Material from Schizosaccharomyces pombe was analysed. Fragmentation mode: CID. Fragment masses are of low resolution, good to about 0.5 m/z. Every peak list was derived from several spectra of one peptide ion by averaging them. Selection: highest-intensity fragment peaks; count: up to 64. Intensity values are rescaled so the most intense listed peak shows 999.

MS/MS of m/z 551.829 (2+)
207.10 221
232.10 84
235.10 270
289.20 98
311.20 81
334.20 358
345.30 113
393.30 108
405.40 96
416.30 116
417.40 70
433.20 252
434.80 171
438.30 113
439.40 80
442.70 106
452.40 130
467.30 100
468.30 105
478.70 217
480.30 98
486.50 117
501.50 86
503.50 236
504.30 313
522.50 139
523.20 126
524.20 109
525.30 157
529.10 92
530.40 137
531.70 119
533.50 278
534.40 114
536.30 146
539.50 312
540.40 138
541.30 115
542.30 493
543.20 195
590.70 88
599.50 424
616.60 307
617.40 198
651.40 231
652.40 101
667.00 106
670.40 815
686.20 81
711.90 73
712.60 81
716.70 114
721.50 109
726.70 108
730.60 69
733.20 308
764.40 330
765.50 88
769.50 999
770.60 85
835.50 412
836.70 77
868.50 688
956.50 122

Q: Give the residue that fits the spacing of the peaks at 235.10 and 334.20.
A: The separation is 99.10, consistent with valine (V) at residue mass 99.07.

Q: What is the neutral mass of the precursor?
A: 1101.643 Da, calculated as (m/z − 1.00728) × 2.

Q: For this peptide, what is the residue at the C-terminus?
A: Residue: lysine (K).

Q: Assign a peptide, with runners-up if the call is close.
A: SFVVAPLLEK
Probability correct: 0.99

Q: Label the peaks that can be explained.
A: y5 at 599.50 | y6 at 670.40 | y7 at 769.50 | y8 at 868.50 | y8²⁺ at 434.80 | b2 at 235.10 | b3 at 334.20 | b4 at 433.20 | b5 at 504.30 | b9 at 956.50 | a2 at 207.10 | y7 isotope at 770.60